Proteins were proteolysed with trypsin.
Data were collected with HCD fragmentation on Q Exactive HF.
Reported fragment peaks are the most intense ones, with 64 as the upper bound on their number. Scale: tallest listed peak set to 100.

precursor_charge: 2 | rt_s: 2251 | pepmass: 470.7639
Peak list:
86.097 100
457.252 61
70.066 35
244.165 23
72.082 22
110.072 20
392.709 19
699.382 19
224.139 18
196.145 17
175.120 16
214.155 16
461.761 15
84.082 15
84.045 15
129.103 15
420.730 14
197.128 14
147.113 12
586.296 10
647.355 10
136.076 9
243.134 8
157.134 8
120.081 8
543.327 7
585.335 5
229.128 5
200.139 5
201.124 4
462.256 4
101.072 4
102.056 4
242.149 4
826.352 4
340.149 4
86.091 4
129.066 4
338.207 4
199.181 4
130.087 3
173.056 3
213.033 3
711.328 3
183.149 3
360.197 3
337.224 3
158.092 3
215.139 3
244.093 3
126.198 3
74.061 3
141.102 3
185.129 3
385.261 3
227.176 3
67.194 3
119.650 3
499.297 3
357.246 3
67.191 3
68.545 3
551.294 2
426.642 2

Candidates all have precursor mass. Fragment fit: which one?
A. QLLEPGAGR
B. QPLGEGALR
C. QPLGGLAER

A, QLLEPGAGR. Totals of matched b and y ions: 7 for A, 1 for B and 1 for C.

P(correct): 0.99
Matched peaks: 70.066 is imm(P), 84.045 is imm(E-18), 86.097 is imm(L/I), 101.072 is a1, 102.056 is imm(E), 129.066 is int GA, 158.092 is y1-17, 175.120 is y1, 199.181 is int LL-28, 214.155 is a2, 215.139 is int LE-28, 224.139 is b2-18, 227.176 is int LL, 229.128 is y5^2, 242.149 is b2, 243.134 is int LE, 337.224 is b3-18, 338.207 is b3-17, 360.197 is y4, 457.252 is y5, 461.761 is p-18^2, 462.256 is p-17^2, 586.296 is y6, 699.382 is y7